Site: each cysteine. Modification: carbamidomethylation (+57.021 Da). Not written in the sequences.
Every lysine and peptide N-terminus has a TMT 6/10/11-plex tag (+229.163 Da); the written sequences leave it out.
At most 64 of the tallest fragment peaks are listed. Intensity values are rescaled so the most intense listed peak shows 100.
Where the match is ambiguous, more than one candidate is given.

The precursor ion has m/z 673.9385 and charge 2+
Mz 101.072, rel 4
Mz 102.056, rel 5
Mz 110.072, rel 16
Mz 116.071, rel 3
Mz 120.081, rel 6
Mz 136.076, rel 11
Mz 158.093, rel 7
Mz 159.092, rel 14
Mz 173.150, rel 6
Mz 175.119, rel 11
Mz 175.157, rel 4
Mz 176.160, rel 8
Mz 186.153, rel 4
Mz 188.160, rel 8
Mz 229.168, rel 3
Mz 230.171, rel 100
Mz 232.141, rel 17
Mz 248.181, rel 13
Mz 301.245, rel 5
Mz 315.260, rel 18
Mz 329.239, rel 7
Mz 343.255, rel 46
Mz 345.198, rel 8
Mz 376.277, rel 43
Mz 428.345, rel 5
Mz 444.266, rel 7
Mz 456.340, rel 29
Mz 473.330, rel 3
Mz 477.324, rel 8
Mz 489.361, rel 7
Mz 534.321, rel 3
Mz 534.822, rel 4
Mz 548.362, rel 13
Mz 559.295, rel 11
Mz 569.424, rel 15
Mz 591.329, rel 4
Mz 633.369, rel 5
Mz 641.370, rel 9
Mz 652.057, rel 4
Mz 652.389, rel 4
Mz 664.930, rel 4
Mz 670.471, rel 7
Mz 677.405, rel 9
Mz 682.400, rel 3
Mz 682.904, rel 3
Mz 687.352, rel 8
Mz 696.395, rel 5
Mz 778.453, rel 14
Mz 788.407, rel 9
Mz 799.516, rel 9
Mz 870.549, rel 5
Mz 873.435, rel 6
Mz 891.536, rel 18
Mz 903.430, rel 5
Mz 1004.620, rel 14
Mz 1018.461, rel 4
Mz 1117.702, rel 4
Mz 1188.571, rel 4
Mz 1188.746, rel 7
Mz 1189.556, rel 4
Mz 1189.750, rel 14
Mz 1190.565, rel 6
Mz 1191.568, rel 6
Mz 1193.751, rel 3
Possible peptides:
1. LILTEATK	very high
Molecular formula: C56[13C]8H113N11[15N]2O17; Calculated mass: 1345.8586 Da; Precursor mass error: +2.8 ppm; Bond coverage: 7 of 7; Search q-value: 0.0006; Species: Oreochromis niloticus
Explained peaks: 230.171 (tag ion), 343.255 (b1), 376.277 (y1), 456.340 (b2), 315.260 (a1), 891.536 (y6), 569.424 (b3), 778.453 (y5), 1004.620 (y7), 548.362 (y3), 799.516 (b5), 677.405 (y4), 477.324 (y2), 670.471 (b4), 870.549 (b6), 102.056 (imm. E), 428.345 (a2), 664.930 (parent-18(2+))
Probable co-eluting peptide: VDDQWLEGR/2 at m/z 673.85, with 175.119 (y1), 232.141 (y2), 444.266 (b2), 559.295 (b3), 687.352 (b4), 788.407 (y6), 873.435 (b5), 903.430 (y7), 1018.461 (y8)

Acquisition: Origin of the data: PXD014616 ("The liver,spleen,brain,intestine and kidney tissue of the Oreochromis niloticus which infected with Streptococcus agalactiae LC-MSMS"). The sample comes from Oreochromis niloticus niloticus. Conditions of this sample: fraction: 5. Cleavage enzyme: trypsin. Instrument and fragmentation method: Q Exactive, HCD.